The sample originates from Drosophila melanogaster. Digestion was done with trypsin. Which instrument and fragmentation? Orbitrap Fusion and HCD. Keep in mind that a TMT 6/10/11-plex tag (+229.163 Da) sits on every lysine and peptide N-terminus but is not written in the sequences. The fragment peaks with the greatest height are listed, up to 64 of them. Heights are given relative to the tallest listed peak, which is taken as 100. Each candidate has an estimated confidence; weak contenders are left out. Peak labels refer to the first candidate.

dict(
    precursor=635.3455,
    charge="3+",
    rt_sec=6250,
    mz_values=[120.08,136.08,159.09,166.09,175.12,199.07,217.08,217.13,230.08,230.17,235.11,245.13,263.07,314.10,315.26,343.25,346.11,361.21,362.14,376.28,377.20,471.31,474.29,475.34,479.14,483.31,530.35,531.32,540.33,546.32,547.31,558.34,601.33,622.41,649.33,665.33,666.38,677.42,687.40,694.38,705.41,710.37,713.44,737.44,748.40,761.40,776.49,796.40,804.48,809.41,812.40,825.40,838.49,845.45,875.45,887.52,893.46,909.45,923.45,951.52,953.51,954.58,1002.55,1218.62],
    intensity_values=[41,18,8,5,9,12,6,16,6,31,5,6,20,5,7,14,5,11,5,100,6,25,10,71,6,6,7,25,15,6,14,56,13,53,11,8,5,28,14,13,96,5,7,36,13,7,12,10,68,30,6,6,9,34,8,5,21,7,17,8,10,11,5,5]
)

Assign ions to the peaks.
{"y1": 376.28, "b4": 705.41, "y2": 475.34, "b5": 804.48, "b3": 558.34, "y3": 622.41, "imm(F)": 120.08, "y4": 737.44, "intact tag": 230.17, "a4": 677.42, "b2": 471.31, "internal M[Oxidation]D": 263.07, "b3-H2O": 540.33, "b1": 343.25, "b4-H2O": 687.40, "internal DT-H2O": 199.07, "a5": 776.49, "y6": 953.51, "y5": 838.49, "y9-NH3²⁺": 665.33, "b6": 951.52, "a3": 530.35, "a1": 315.26, "internal DT": 217.08, "internal M[Oxidation]DTD": 479.14, "b6-CH4SO": 887.52, "internal VM[Oxidation]D": 362.14, "b7-CH4SO": 1002.55, "internal SF": 235.11, "b9-CH4SO": 1218.62}

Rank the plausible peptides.
1) IQSFVM[Oxidation]DTDFVK: 0.99
Probably mixed in: M[Oxidation]LGYDNAPFTELMR [z=3] - y1 175.12, b3 547.31, y5 649.33, b4 710.37, y6 796.40, b5 825.40, y7 893.46